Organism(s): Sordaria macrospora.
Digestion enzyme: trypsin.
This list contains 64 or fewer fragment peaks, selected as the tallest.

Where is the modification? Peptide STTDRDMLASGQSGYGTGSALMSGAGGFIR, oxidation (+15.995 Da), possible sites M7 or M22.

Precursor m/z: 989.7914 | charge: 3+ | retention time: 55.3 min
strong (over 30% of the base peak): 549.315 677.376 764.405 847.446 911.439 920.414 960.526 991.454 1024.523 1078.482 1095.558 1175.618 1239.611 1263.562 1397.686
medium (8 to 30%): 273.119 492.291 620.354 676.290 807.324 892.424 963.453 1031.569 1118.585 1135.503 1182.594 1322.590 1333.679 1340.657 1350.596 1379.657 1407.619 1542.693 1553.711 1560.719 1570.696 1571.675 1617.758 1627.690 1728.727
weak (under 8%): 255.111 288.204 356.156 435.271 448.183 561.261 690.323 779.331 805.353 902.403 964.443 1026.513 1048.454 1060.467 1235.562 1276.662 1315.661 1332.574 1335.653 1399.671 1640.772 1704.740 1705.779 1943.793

Ion(s) y(9) at 911.439, b(8) at 920.414 and b(9) at 991.454: match for M22, no match for M7. site: M22 | peptide: STTDRDMLASGQSGYGTGSALM(ox)SGAGGFIR.

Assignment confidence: 0.99
Marked peaks: b(9) at 991.454, y(8) at 764.405, b(8) at 920.414, y(9) at 911.439, y(15) at 1397.686, y(13) at 1239.611, b(12) at 1263.562, y(10) at 1024.523, b(10) at 1078.482, y(5) at 549.315, y(10)-CH4SO at 960.526, y(7) at 677.376, y(9)-CH4SO at 847.446, y(11) at 1095.558, y(13)-CH4SO at 1175.618, b(14) at 1407.619, y(12) at 1182.594, y(15)-CH4SO at 1333.679, b(11) at 1135.503, y(14) at 1340.657, b(7) at 807.324, a(15) at 1542.693, y(11)-CH4SO at 1031.569, b(15) at 1570.696, a(8) at 892.424, y(6) at 620.354, b(13) at 1350.596, y(15)-H2O at 1379.657, b(16) at 1627.690, y(17) at 1617.758, b(17) at 1728.727, int. SGQ at 273.119, b(6) at 676.290, a(9) at 963.453, y(4) at 492.291, b(10)-H2O at 1060.467, a(12) at 1235.562, y(14)-CH4SO at 1276.662, y(2) at 288.204, a(7) at 779.331, b(5) at 561.261, int. SGQ-H2O at 255.111, b(8)-H2O at 902.403, y(3) at 435.271, b(13)-H2O at 1332.574, b(16)-H2O^2 at 805.353